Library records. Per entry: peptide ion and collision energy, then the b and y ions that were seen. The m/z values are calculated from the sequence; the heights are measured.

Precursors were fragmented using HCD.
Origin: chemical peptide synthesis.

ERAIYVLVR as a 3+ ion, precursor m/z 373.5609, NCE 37
- x = 175.119, y = 78, assignment = y1
- x = 274.187, y = 43, assignment = y2
- x = 286.151, y = 32, assignment = b2
- x = 357.188, y = 48, assignment = b3
- x = 387.271, y = 100, assignment = y3
- x = 470.272, y = 62, assignment = b4
- x = 486.340, y = 45, assignment = y4
- x = 633.336, y = 35, assignment = b5
- x = 649.403, y = 7, assignment = y5
- x = 732.404, y = 2, assignment = b6

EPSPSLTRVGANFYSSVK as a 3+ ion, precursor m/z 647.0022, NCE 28
- x = 147.113, y = 13, assignment = y1
- x = 227.103, y = 4, assignment = b2
- x = 246.181, y = 4, assignment = y2
- x = 333.213, y = 4, assignment = y3
- x = 420.245, y = 11, assignment = y4
- x = 583.309, y = 20, assignment = y5
- x = 614.328, y = 22, assignment = y11++
- x = 664.852, y = 93, assignment = y12++
- x = 721.394, y = 58, assignment = y13++
- x = 730.377, y = 13, assignment = y6
- x = 764.910, y = 100, assignment = y14++
- x = 813.436, y = 87, assignment = y15++
- x = 844.420, y = 11, assignment = y7
- x = 856.952, y = 72, assignment = y16++
- x = 915.457, y = 8, assignment = y8
- x = 972.479, y = 14, assignment = y9
- x = 1071.547, y = 1, assignment = y10

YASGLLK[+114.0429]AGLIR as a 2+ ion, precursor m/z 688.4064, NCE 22
- x = 175.119, y = 17, assignment = y1
- x = 235.108, y = 15, assignment = b2
- x = 288.203, y = 14, assignment = y2
- x = 322.140, y = 8, assignment = b3
- x = 379.161, y = 4, assignment = b4
- x = 401.287, y = 8, assignment = y3
- x = 442.787, y = 5, assignment = y7++
- x = 458.309, y = 31, assignment = y4
- x = 492.245, y = 21, assignment = b5
- x = 499.329, y = 3, assignment = y8++
- x = 527.840, y = 14, assignment = y9++
- x = 529.346, y = 49, assignment = y5
- x = 571.356, y = 100, assignment = y10++
- x = 605.329, y = 19, assignment = b6
- x = 606.875, y = 17, assignment = y11++
- x = 771.484, y = 55, assignment = y6
- x = 847.467, y = 31, assignment = b7
- x = 884.568, y = 53, assignment = y7
- x = 918.504, y = 21, assignment = b8
- x = 975.526, y = 7, assignment = b9
- x = 997.652, y = 8, assignment = y8
- x = 1054.673, y = 14, assignment = y9
- x = 1088.610, y = 11, assignment = b10
- x = 1141.705, y = 26, assignment = y10
- x = 1201.694, y = 15, assignment = b11

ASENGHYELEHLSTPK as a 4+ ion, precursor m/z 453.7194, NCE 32
- x = 147.113, y = 28, assignment = y1
- x = 159.076, y = 35, assignment = b2
- x = 244.166, y = 100, assignment = y2
- x = 341.698, y = 54, assignment = y6++
- x = 345.213, y = 15, assignment = y3
- x = 406.219, y = 7, assignment = y7++
- x = 432.245, y = 40, assignment = y4
- x = 451.898, y = 16, assignment = y11+++
- x = 462.761, y = 14, assignment = y8++
- x = 470.905, y = 15, assignment = y12+++
- x = 508.920, y = 35, assignment = y13+++
- x = 527.282, y = 5, assignment = y9++
- x = 545.329, y = 57, assignment = y5
- x = 551.934, y = 15, assignment = y14+++
- x = 555.922, y = 3, assignment = b15+++
- x = 580.944, y = 71, assignment = y15+++
- x = 608.814, y = 30, assignment = y10++
- x = 634.271, y = 4, assignment = b11++
- x = 677.344, y = 34, assignment = y11++
- x = 682.388, y = 42, assignment = y6
- x = 690.813, y = 3, assignment = b12++
- x = 705.854, y = 23, assignment = y12++
- x = 762.876, y = 32, assignment = y13++
- x = 811.431, y = 22, assignment = y7
- x = 833.379, y = 4, assignment = b15++
- x = 924.515, y = 15, assignment = y8
- x = 1053.557, y = 12, assignment = y9
- x = 1216.621, y = 18, assignment = y10

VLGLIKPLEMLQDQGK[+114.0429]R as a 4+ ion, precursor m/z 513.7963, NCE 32
- x = 175.119, y = 16, assignment = y1
- x = 213.160, y = 47, assignment = b2
- x = 270.181, y = 14, assignment = b3
- x = 359.186, y = 3, assignment = y5++
- x = 383.265, y = 5, assignment = b4
- x = 417.257, y = 10, assignment = y2
- x = 423.215, y = 6, assignment = y6++
- x = 474.278, y = 53, assignment = y3
- x = 479.757, y = 6, assignment = y7++
- x = 545.277, y = 6, assignment = y8++
- x = 595.001, y = 6, assignment = y14+++
- x = 602.337, y = 58, assignment = y4
- x = 614.008, y = 7, assignment = y15+++
- x = 714.867, y = 26, assignment = y11++
- x = 717.364, y = 100, assignment = y5
- x = 778.914, y = 13, assignment = y12++
- x = 835.456, y = 4, assignment = y13++
- x = 845.422, y = 74, assignment = y6
- x = 958.506, y = 15, assignment = y7
- x = 963.624, y = 7, assignment = b9
- x = 1089.547, y = 4, assignment = y8
- x = 1094.664, y = 5, assignment = b10
- x = 1218.590, y = 4, assignment = y9

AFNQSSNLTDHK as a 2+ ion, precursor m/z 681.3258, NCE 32
- x = 147.113, y = 8, assignment = y1
- x = 219.113, y = 39, assignment = b2
- x = 284.172, y = 53, assignment = y2
- x = 333.156, y = 16, assignment = b3
- x = 399.199, y = 13, assignment = y3
- x = 461.214, y = 6, assignment = b4
- x = 500.246, y = 24, assignment = y4
- x = 515.252, y = 6, assignment = y9++
- x = 548.246, y = 4, assignment = b5
- x = 572.273, y = 21, assignment = y10++
- x = 613.330, y = 12, assignment = y5
- x = 645.807, y = 8, assignment = y11++
- x = 727.373, y = 17, assignment = y6
- x = 814.405, y = 43, assignment = y7
- x = 862.405, y = 1, assignment = b8
- x = 901.437, y = 100, assignment = y8
- x = 1029.496, y = 20, assignment = y9
- x = 1143.539, y = 33, assignment = y10
- x = 1215.539, y = 1, assignment = b11